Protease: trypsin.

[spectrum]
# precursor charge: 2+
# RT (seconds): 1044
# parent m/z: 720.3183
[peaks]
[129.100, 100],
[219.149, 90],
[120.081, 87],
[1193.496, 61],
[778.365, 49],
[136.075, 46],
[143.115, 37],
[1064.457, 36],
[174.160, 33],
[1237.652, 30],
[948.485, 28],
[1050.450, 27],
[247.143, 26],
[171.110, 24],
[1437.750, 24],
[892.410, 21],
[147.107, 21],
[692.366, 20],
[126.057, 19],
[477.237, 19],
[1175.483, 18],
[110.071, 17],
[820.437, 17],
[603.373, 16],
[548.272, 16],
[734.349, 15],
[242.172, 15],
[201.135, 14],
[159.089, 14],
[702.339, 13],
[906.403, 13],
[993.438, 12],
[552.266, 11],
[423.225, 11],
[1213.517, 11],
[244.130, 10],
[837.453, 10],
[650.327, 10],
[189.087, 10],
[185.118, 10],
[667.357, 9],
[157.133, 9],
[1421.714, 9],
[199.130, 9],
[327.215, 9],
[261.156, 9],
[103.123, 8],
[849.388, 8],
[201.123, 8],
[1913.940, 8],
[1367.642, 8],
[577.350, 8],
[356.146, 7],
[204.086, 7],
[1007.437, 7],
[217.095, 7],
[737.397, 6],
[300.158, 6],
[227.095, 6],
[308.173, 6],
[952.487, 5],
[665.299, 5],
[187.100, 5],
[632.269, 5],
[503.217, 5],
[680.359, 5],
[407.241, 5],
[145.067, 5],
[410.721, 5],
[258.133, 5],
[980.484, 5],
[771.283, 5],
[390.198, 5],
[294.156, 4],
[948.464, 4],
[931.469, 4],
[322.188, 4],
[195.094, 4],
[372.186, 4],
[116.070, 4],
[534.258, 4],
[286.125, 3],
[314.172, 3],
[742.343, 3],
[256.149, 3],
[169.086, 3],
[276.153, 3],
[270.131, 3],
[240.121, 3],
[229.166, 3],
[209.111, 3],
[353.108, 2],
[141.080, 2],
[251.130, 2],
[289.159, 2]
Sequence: FVEGDNPEEFEK (near certain)
Elemental formula: C64H90N14O24
Monoisotopic mass: 1438.6252 Da
Explained intensity: 32%
Cleavages seen: 8 of 11
Precursor neutral mass: 1438.622 Da
Ion assignments:
219.149 a2
120.081 immonium F
1193.496 y10
778.365 y6
1064.457 y9
247.143 b2
892.410 y7
1175.483 y10-H2O
552.266 y4
423.225 y3
356.146 int. PEE
1007.437 y8
503.217 int. PEEF
534.258 y4-H2O
276.153 y2